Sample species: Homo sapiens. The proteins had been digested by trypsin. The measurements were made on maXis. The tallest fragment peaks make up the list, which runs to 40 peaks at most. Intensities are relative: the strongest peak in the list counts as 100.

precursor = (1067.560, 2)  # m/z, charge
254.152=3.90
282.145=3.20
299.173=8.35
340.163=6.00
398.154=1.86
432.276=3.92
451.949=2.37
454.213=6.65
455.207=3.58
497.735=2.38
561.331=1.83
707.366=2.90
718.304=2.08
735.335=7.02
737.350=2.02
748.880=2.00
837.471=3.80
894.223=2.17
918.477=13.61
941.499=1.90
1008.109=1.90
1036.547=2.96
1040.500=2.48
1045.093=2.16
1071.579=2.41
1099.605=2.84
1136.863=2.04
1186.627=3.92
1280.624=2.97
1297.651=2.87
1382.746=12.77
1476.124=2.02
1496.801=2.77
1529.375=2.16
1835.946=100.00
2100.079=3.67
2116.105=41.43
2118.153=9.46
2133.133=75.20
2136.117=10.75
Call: [+57.0215]-QLPGGQNPVSYVYLEVVSK [doubtful]
Explained peaks:
254.152=3.90 <?>
282.145=3.20 <b2-NH3>
299.173=8.35 <b2>
340.163=6.00 <QNP internal>
398.154=1.86 <?>
432.276=3.92 <y4>
451.949=2.37 <?>
454.213=6.65 <?>
455.207=3.58 <?>
497.735=2.38 <?>
561.331=1.83 <y5>
707.366=2.90 <?>
718.304=2.08 <?>
735.335=7.02 <b7-NH3>
737.350=2.02 <?>
748.880=2.00 <?>
837.471=3.80 <y7>
894.223=2.17 <?>
918.477=13.61 <y17(2+)>
941.499=1.90 <?>
1008.109=1.90 <?>
1036.547=2.96 <?>
1040.500=2.48 <?>
1045.093=2.16 <?>
1071.579=2.41 <?>
1099.605=2.84 <y9>
1136.863=2.04 <?>
1186.627=3.92 <y10>
1280.624=2.97 <b12-NH3>
1297.651=2.87 <b12>
1382.746=12.77 <y12>
1476.124=2.02 <?>
1496.801=2.77 <y13>
1529.375=2.16 <?>
1835.946=100.00 <y17>
2100.079=3.67 <?>
2116.105=41.43 <?>
2118.153=9.46 <?>
2133.133=75.20 <?>
2136.117=10.75 <?>